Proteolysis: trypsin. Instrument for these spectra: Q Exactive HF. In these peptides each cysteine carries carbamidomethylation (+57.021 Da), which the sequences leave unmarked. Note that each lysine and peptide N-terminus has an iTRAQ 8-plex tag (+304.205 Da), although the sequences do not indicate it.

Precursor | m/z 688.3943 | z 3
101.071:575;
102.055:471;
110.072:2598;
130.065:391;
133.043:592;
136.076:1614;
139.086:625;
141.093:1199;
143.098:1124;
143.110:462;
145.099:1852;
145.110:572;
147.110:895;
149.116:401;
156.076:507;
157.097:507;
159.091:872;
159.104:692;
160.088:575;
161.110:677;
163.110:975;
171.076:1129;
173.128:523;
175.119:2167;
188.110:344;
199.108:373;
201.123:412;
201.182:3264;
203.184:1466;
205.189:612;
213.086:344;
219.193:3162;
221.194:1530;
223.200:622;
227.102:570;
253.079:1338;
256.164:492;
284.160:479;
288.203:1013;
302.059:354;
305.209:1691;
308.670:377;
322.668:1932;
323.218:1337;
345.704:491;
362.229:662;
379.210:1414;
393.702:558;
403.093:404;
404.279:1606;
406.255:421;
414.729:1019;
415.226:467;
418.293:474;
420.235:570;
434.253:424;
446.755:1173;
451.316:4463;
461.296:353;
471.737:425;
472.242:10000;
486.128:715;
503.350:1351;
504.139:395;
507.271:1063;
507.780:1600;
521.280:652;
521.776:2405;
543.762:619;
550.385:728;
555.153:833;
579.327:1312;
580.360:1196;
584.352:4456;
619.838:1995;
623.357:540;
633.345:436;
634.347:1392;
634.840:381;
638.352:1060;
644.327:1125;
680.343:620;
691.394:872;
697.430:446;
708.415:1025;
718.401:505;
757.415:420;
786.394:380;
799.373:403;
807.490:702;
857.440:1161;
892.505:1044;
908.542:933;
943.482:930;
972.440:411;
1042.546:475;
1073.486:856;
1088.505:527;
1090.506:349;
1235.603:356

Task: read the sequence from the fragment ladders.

With m/z 688.3943 and charge 3+, the precursor has a neutral mass of 2062.161 Da.

With water plus a proton (19.018) as the starting point, the y ladder from the C-terminus reads:
y1 451.316: +432.298 = K(+304.21)
y2 580.360: +129.044 = E
y3 708.415: +128.055 = Q
y4 807.490: +99.075 = V
y5 908.542: +101.052 = T
The last y ion falls 1154.63 short of MH+, which corresponds to a gap, left open

b ladder (N-terminus first), start = proton (1.007):
b2 507.271: +506.264 = a gap that could be A + M, or D + S, after taking off the terminal +304.21
b3 644.327: +137.056 = H
b4 757.415: +113.088 = L/I
b 943.482: +186.067 = a gap that could be W, or A + D, or E + G
b 1042.546: +99.064 = V

From b 1042.546, y 908.542 and the neutral mass: 113.09 = L/I

What the steps support is [506.264]HL[186.067]VLTVQEK; they leave the rest open. L stands for leucine or isoleucine, which have the same mass.

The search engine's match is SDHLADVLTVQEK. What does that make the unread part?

The gap of 506.264 is [iTRAQ8plex]-SD, calculated 506.264.
The gap of 186.067 is AD, calculated 186.064.
The whole peptide comes to 2062.152 Da, against 2062.161 measured.

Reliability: 0.99
Identified fragments: 451.316 -> y1 | 580.360 -> y2 | 708.415 -> y3 | 807.490 -> y4 | 908.542 -> y5 | 507.271 -> b2 | 644.327 -> b3 | 322.668 -> b3 2+ | 757.415 -> b4 | 379.210 -> b4 2+ | 414.729 -> b5 2+ | 943.482 -> b6 | 472.242 -> b6 2+ | 1042.546 -> b7 | 521.776 -> b7 2+ | 691.394 -> y3-NH3 | 345.704 -> y3-H2O 2+ | 619.838 -> b9-H2O 2+ | 101.071 -> imm(Q) | 102.055 -> imm(E) | 110.072 -> imm(H)